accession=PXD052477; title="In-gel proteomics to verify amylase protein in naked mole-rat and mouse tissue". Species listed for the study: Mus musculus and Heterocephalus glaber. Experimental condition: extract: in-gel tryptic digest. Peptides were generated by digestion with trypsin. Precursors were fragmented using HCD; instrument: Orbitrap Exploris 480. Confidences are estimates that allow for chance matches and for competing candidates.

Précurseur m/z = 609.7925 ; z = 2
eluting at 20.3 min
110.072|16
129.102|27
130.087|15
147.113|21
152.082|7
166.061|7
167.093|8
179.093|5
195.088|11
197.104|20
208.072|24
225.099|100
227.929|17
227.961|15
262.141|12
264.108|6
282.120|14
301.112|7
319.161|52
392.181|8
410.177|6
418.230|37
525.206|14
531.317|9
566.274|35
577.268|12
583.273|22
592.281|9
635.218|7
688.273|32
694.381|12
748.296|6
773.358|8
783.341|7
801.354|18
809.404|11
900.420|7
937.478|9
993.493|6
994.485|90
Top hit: SHGQDYLVGN[Deamidated]K
Confidence in the match: very strong
PTMs: deamidation on N10 | Error: +2.3 ppm | Explained intensity: 81% | Protein's organism: Heterocephalus glaber | Observed mass: 1217.570 Da | Residues whose order the peaks leave open: none
Peak identities:
| m/z | ion |
|---|---|
| 110.07 | immonium H |
| 129.10 | y1-H2O |
| 130.09 | y1-NH3 |
| 147.11 | y1 |
| 167.09 | internal HG-CO |
| 195.09 | internal HG |
| 197.10 | a2 |
| 225.10 | b2 |
| 262.14 | y2 |
| 264.11 | b3-H2O |
| 282.12 | b3 |
| 301.11 | internal GQD |
| 319.16 | y3 |
| 392.18 | internal DYL |
| 410.18 | b4 |
| 418.23 | y4 |
| 525.21 | b5 |
| 531.32 | y5 |
| 566.27 | y10++ |
| 688.27 | b6 |
| 694.38 | y6 |
| 773.36 | a7 |
| 783.34 | b7-H2O |
| 801.35 | b7 |
| 809.40 | y7 |
| 900.42 | b8 |
| 994.49 | y9 |